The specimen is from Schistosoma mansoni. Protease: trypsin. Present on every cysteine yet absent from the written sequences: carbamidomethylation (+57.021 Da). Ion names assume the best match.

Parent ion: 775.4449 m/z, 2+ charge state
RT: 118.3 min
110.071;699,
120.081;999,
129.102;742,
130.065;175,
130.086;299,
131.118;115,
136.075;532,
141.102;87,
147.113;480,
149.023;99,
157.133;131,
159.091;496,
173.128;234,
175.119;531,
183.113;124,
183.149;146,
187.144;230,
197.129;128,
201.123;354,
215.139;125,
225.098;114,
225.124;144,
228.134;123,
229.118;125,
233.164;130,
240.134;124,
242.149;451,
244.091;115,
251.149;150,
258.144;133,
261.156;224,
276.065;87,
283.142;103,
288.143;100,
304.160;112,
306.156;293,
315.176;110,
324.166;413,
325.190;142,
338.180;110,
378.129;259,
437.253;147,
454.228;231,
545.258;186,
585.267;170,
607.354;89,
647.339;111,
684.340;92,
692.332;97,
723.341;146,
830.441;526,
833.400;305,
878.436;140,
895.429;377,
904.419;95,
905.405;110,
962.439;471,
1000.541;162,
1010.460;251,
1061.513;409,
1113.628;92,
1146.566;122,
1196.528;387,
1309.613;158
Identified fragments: 147.113 [y1 +K] | 830.441 [y7] | 1000.541 [y9 +GI] | 1113.628 [y10 +L] | 324.166 [b3 +VSH] | 437.253 [b4 +L] | 607.354 [b6 +LG] | 129.102 [y1-H2O] | 130.086 [y1-NH3] | 306.156 [b3-H2O] | 338.180 [internal SHL] | 454.228 [internal PLNE] | 585.267 [internal PLNEM] | 684.340 [internal PLNEMV] | 110.071 [imm. H]
Proposed peptide: VSHLLGIPLNEMVK
Match probability: 90%
Not ruled out: none
PTMs: none | Molecular formula: C70H120N18O19S | Precursor error: +3.5 ppm | Bond coverage: 6 of 13 | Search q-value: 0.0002 | Order not fixed by the main ion series: V1-H3, P8-V13
Likely co-fragmented peptide: DDFLVEGETLEER/2 at m/z 776.36, with 175.119 [y1] | 304.160 [y2] | 378.129 [b3] | 833.400 [y7] | 962.439 [y8] | 1061.513 [y9]